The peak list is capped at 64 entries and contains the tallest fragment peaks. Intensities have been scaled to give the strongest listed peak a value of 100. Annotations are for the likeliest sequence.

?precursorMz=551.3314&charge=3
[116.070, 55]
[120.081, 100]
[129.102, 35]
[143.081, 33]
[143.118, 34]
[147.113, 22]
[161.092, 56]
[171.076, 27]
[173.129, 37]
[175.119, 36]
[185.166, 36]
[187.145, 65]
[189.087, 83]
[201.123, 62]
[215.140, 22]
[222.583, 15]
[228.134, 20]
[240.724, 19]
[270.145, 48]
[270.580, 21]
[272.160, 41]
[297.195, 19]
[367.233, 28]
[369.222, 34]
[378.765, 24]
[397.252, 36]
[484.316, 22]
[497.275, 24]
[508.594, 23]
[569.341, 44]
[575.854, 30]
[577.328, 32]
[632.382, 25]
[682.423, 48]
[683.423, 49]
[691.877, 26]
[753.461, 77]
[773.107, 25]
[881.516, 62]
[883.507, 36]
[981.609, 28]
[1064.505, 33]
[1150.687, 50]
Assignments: y1 = 147.113, y3 = 397.252, y5 = 569.341, y6 = 682.423, y7 = 753.461, y8 = 881.516, y11 = 1150.687, y11^2 = 575.854, y12^2 = 632.382, b2 = 189.087, y1-H2O = 129.102, b2-H2O = 171.076, b3-H2O = 270.145, a2 = 161.092, internal TIG = 272.160
Shortlist:
1. STVTIGLVQALTAHLK - 0.99
Mods: none
Elemental formula: C74H130N20O22
Calculated mass: 1650.9669 Da
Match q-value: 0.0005
From protein: Monofunctional C1-tetrahydrofolate synthase, mitochondrial (Mthfd1l, Q3V3R1)
Protein positions: 429-444
Organism: Mus musculus
Precursor neutral mass: 1650.972 Da

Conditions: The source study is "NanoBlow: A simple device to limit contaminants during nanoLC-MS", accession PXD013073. In terms of species, the sample is from Mus musculus. Conditions of this sample: material: brain tryptic digest; dose: 100 ng peptide injected. Digestion: trypsin. Fragment spectra were generated by HCD and measured on Q Exactive.